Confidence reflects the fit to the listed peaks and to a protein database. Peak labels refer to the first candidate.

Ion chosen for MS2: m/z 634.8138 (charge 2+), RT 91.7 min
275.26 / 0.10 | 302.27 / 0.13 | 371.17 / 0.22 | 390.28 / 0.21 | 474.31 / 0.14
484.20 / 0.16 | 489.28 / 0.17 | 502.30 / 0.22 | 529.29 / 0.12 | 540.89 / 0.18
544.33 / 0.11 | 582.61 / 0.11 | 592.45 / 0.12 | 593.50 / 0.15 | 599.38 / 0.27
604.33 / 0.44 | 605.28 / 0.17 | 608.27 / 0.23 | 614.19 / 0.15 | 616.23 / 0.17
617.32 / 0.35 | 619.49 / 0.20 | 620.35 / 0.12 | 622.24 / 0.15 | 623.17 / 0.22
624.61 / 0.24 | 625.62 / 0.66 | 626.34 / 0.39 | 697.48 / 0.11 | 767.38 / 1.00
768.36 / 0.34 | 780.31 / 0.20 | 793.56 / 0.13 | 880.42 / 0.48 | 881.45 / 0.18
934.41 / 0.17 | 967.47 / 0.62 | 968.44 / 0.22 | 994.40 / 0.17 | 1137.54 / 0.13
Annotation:
y2: 275.26
b3: 302.27
b4-H2O: 371.17
y3: 390.28
a5: 474.31
y8^2 or b5-H2O: 484.20
y4: 489.28
b5: 502.30
y9^2: 540.89
y5: 604.33
y5 M+1: 605.28
parent-H2O^2: 625.62
y6: 767.38
y6 M+1: 768.36
b7: 780.31
y7: 880.42
y7 M+1: 881.45
y8: 967.47
y8 M+1: 968.44
b9: 994.40
y10: 1137.54
Peptide call: MGLSLYDVDQK
Confidence: 0.99
Close rivals: none close
Modifications: none | Bond coverage: 9 of 10 | Observed mass: 1267.613 Da

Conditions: The origin of the sample is Magallana gigas. Recorded for this sample: material: gill mitochondria; extract: phosphoprotein-enriched mitochondrial proteins. enzyme=trypsin. The experiment used CID for fragmentation. MS2 resolution: low (0.5 m/z tolerance).